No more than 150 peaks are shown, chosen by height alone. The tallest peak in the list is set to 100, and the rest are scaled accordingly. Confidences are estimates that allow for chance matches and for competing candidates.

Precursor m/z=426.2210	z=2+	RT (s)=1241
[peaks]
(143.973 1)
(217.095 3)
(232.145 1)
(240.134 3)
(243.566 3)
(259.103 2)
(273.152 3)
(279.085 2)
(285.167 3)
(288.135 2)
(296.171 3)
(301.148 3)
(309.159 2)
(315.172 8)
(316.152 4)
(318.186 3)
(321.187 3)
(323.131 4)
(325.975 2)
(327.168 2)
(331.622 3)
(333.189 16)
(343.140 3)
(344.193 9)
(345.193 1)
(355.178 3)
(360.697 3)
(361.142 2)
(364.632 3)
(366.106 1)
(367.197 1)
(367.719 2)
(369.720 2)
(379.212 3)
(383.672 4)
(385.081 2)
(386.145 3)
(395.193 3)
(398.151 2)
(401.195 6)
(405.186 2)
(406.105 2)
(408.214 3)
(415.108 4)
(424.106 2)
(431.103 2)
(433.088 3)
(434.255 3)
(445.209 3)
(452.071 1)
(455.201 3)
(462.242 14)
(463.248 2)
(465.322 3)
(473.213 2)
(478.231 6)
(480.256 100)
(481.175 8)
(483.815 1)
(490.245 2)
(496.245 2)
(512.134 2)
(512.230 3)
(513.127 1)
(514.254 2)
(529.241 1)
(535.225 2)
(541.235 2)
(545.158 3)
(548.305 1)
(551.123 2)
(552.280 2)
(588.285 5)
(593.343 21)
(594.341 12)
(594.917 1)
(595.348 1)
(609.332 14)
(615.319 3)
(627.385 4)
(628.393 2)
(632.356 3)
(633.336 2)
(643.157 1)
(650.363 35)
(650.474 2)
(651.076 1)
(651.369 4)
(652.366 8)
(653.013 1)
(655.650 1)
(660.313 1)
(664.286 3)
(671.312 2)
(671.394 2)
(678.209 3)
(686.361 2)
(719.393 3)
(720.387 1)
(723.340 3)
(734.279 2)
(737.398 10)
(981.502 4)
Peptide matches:
- GGSGIFTGR (99%)
Modifications: none
Chemical formula: C36H58N12O12
Theoretical neutral mass: 850.4297 Da
Bond coverage: 6 of 8
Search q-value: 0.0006
From protein: TonB-dependent transporter Oar-like beta-barrel domain-containing protein (Fjoh_3841, A5FD66)
Protein's organism: Flavobacterium johnsoniae
Measured neutral mass: 850.427 Da
Residues whose order the peaks leave open: G8-R9
Matched peaks:
y_2: 232.15
b_4: 259.10
y_3-H2O: 315.17
y_3: 333.19
y_4-H2O: 462.24
y_4-H2O isotope: 463.25
y_4: 480.26
y_5: 593.34
y_5 isotope: 594.34
y_5 2nd isotope: 595.35
y_6-H2O: 632.36
y_6-NH3: 633.34
y_6: 650.36
y_6 isotope: 651.37
y_7-H2O: 719.39
y_7: 737.40

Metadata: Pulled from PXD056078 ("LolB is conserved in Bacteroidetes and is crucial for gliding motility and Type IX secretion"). Source organism: Flavobacterium johnsoniae. The protease used was trypsin. Analysis was carried out on timsTOF Pro.